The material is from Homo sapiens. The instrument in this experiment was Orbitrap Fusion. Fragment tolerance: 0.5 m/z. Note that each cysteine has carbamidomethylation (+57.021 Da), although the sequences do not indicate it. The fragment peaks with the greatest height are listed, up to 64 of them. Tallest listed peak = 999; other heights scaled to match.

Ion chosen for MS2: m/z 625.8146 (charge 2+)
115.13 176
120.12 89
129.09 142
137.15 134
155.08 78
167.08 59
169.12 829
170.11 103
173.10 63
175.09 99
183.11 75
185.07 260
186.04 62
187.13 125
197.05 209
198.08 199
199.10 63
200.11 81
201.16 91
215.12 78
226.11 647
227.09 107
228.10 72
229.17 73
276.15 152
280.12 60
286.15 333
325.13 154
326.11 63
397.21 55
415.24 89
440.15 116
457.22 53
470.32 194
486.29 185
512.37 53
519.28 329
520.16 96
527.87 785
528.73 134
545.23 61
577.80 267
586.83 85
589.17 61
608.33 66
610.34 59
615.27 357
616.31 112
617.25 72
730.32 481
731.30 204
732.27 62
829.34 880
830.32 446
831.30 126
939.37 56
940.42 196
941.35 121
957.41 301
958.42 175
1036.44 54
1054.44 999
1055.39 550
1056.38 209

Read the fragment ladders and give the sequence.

With a charge of 2+, the precursor at m/z 625.8146 amounts to 1249.615 Da as a neutral molecule.

y ladder, starting at 19.018 for water plus a proton, read from the C-terminus:
y? 185.07: +166.05 = a gap of unknown composition
y? 286.15: +101.08 = T
y? 415.24: +129.09 = E
y? 486.29: +71.05 = A
y? 615.27: +128.98 = E
y? 730.32: +115.05 = D
y? 829.34: +99.02 = V
y? 957.41: +128.07 = K/Q
y? 1054.44: +97.03 = P
From the last y ion to the intact peptide (MH+): 196.18 = a gap that may be P + V (this step gives no order)

From these steps alone: <gap 196.18>P(K/Q)VDEAET<gap 166.05>.

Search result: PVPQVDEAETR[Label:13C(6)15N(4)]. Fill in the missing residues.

PV accounts for the 196.18 gap (calc. 196.121).
R[Label:13C(6)15N(4)] accounts for the 166.05 gap (calc. 166.109).
Whole peptide: calculated 1249.618 Da, measured 1249.615.

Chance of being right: 99%
Ions assigned: 167.08 (y1-H2O), 169.12 (a2), 185.07 (y1), 197.05 (b2), 276.15 (b3-H2O), 286.15 (y2), 397.21 (y3-H2O), 415.24 (y3), 470.32 (y8-H2O(2+)), 486.29 (y4), 527.87 (y9(2+)), 608.33 (a6), 615.27 (y5), 616.31 (y5 13C), 730.32 (y6), 731.30 (y6 13C), 829.34 (y7), 830.32 (y7 13C), 939.37 (y8-H2O), 940.42 (y8-NH3), 941.35 (y8-NH3 13C), 957.41 (y8), 958.42 (y8 13C), 1036.44 (y9-H2O), 1054.44 (y9), 1055.39 (y9 13C)